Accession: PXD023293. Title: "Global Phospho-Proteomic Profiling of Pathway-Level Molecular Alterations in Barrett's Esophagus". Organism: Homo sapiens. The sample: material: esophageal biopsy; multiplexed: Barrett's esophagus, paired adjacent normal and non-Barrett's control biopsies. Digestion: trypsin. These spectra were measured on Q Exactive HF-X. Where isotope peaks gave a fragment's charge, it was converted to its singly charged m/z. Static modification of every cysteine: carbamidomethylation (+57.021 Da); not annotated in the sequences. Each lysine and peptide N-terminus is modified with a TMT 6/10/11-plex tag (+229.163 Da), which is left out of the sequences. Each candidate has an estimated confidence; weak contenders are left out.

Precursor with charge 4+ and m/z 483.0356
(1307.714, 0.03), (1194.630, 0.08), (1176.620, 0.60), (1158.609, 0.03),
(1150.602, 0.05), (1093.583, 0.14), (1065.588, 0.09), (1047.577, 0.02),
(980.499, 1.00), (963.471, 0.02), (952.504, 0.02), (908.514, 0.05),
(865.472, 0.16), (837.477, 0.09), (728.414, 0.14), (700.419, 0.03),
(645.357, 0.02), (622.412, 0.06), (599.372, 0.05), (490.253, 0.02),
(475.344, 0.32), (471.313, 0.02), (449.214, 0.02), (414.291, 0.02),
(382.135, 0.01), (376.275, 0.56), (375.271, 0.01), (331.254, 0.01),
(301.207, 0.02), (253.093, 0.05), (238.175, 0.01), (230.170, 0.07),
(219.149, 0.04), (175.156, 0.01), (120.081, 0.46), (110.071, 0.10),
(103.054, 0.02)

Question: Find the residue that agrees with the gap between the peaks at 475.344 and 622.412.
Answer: gap=147.068; residue=phenylalanine (F); residue mass=147.068

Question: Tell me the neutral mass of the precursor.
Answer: M = (m/z − 1.00728) × 4 = 1928.113 Da.

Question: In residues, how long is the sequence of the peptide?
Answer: Its length is 13 residues.

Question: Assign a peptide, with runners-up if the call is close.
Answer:
1. ALGQEHDITLFVK (0.99)

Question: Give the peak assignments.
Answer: b7 980.499, b9-H2O 1176.620, y1 376.275, immonium F 120.081, y2 475.344, b6 865.472, b8 1093.583, b5 728.414, immonium H 110.071, a8 1065.588, a6 837.477, b9 1194.630, intact tag 230.170, y3 622.412, b4 599.372, internal-HD 253.093, a5 700.419, b10 1307.714, b7-NH3 963.471, a7 952.504, b1 301.207, b3 471.313, b2 414.291, b10-H2O++ 645.357, y2++ 238.175, internal-EHD 382.135

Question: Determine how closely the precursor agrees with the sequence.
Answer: We calculate m/z 483.0357, so the error is -0.2 ppm.

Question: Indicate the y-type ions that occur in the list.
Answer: y1, y2 and y3.